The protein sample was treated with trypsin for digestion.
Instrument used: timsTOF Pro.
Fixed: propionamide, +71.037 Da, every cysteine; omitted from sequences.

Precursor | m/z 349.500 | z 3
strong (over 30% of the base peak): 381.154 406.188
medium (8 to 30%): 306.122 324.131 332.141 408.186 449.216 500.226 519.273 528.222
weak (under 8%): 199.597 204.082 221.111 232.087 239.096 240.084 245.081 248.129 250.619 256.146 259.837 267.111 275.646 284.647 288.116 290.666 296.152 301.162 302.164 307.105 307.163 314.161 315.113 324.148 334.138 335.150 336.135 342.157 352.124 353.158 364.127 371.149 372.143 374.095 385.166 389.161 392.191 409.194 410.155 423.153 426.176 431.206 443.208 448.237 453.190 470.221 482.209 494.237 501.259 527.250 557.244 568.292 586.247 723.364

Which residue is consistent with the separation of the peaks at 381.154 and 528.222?
Gap of 147.068 observed, consistent with residue mass 147.068 for phenylalanine (F).

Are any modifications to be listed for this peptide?
Nope.

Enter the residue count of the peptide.
9 residues long.

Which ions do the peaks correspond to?
267.111,internal EH
306.122,b3-18
324.131,b3
332.141,y2-17
342.157,internal HGF
353.158,a4
381.154,b4
389.161,y3-17
406.188,y3
500.226,a5
501.259,y4-18
519.273,y4
528.222,b5
723.364,y6

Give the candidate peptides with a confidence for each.
GEHGFIGCR, probability 99%